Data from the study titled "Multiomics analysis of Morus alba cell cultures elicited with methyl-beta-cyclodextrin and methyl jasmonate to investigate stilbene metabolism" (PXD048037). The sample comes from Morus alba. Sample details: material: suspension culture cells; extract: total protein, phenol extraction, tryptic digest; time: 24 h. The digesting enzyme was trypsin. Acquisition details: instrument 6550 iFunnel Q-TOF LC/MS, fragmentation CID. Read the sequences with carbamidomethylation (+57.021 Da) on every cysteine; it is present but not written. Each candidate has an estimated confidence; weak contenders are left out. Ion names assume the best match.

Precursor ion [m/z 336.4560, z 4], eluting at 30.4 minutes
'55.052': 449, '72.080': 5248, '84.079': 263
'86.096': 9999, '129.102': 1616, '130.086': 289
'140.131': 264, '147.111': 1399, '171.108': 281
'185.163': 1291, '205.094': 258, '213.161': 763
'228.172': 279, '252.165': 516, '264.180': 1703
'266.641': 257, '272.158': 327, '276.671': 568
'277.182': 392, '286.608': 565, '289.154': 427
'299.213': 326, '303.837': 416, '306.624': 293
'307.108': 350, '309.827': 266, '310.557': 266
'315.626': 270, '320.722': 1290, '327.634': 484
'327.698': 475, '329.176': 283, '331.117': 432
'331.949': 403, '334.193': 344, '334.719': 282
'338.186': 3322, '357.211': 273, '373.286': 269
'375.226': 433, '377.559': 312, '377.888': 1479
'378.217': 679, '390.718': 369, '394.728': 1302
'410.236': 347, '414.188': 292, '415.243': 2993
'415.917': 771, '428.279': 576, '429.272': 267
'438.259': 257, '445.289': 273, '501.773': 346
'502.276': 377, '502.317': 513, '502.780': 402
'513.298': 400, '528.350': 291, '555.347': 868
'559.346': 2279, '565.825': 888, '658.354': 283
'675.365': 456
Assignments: 72.08 -> imm V, 84.08 -> imm K-NH3, 86.10 -> imm L/I, 129.10 -> y(1)-H2O, 130.09 -> y(1)-NH3, 147.11 -> y(1), 185.16 -> a(2), 213.16 -> b(2), 228.17 -> int(KV), 252.17 -> y(4)^2, 329.18 -> y(6)-H2O^2, 331.95 -> precursor-H2O^4, 334.72 -> b(6)^2, 338.19 -> y(6)^2, 357.21 -> y(3)-H2O, 375.23 -> y(3), 377.56 -> y(10)^3, 394.73 -> y(7)^2, 415.24 -> y(11)^3, 501.77 -> y(9)^2, 502.28 -> y(9)^2+i, 502.78 -> y(9)^2+2i, 555.35 -> b(5), 565.83 -> y(10)^2, 675.37 -> y(6)
ID: VIKDVLGDKVEK
Chance of being right: 0.99
Not ruled out: none close
Molecular formula: C60H107N15O19 | Calculated mass: 1341.7868 Da | Share of listed intensity explained: 63% | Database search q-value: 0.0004 | Measured neutral mass: 1341.795 Da